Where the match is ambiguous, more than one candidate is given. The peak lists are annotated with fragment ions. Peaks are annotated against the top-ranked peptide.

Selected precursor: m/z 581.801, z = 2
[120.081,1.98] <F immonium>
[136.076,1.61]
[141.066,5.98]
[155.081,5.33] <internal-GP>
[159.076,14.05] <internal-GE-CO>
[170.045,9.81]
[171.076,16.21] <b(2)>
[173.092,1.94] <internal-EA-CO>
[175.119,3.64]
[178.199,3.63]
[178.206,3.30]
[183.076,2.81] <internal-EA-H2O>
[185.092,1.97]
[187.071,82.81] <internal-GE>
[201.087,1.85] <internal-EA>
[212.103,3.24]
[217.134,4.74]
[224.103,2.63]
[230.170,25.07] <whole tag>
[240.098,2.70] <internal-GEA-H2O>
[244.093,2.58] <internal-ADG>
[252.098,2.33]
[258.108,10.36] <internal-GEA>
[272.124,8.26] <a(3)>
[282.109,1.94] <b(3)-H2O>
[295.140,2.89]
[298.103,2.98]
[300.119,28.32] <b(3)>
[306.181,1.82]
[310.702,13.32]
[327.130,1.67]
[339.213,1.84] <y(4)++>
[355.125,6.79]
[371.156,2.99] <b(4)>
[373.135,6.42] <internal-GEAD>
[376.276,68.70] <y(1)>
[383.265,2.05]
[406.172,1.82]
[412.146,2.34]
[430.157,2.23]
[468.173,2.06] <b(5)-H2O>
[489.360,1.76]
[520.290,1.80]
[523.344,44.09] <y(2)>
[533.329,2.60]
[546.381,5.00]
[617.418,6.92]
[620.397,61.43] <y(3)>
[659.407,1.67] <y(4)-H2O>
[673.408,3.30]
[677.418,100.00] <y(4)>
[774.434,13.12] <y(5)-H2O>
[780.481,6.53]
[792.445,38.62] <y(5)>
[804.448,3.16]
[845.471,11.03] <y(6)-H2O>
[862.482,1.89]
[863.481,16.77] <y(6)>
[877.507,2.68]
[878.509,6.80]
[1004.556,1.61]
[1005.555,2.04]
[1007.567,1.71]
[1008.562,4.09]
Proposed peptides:
#1 (+42.01)-AGEADGPFK(+229.16) (99%)
Modified residues: acetylation on the N-terminus and a TMT 6/10/11-plex tag on K9
Formula: C49[13C]4H80N11[15N]O17
Intensity explained: 81%
Bond coverage: 7 of 8
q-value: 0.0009
Protein match: Mannose-P-dolichol utilization defect 1 protein (Mpdu1, Q8R0J2)
Protein positions: 2-10
Precursor neutral mass: 1161.587 Da
Residues the ladder does not order: A1-G2

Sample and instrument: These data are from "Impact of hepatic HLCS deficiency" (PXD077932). The sample was taken from Mus musculus. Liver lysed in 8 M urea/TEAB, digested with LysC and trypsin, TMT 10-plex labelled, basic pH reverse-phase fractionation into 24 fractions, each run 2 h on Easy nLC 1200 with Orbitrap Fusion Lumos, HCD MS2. Recorded for this sample: run type: fraction series; material: liver; genotype: Hlcs floxed; time: 24 h fasted; tmt mix: eGFP-injected control and iCre-injected Hlcs liver knockout; fraction: 7. The proteins underwent trypsin digestion. Fragment spectra were generated by HCD and measured on Orbitrap Fusion Lumos.